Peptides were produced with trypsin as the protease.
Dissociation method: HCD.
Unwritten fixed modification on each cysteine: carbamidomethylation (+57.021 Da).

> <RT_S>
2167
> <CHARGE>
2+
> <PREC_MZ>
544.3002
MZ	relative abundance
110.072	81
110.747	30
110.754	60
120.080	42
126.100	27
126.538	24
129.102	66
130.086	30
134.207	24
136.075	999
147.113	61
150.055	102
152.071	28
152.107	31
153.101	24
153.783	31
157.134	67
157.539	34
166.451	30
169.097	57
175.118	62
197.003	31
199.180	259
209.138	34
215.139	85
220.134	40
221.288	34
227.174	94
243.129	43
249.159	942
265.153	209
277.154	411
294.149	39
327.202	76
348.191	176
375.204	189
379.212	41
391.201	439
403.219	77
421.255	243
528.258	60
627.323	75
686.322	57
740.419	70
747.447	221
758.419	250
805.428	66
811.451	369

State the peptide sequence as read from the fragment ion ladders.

The precursor sits at m/z 544.3002 with charge 2+, so the neutral mass is 1086.586 Da.

From a start of water plus a proton (19.018), the y ions read from the C-terminal end:
y1 147.113: +128.095 = K
y2 294.149: +147.036 = M(+15.99)
y3 391.201: +97.052 = P
y4 528.258: +137.057 = H
y5 627.323: +99.065 = V
y6 740.419: +113.096 = L/I
y7 811.451: +71.032 = A
From the final y ion to the full peptide (MH+): 276.14 = a gap that may be L/I + Y (this step gives no order)

The b-ion series, read from the N-terminus, with a start of 1.007 (one proton):
b2 277.154: +276.147 = a gap that may be L/I + Y (this step gives no order)
b3 348.191: +71.037 = A

So far the sequence reads {276.147}ALVHPM(ox)K, with masses in place of the unread parts. L = Leu or Ile.

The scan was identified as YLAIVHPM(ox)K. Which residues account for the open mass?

YL weighs 276.147, for the gap of 276.147.
Peptide mass: 1086.590 Da (calculated).

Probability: 0.99
Annotated peaks:
- 110.07: immonium H
- 129.10: y1-H2O+
- 130.09: y1-NH3+
- 136.08: immonium Y
- 147.11: y1+
- 249.16: a2+
- 277.15: b2+
- 294.15: y2+
- 327.20: y3-CH4SO+
- 348.19: b3+
- 391.20: y3+
- 421.26: int. AIVH
- 528.26: y4+
- 627.32: y5+
- 740.42: y6+
- 747.45: y7-CH4SO+
- 811.45: y7+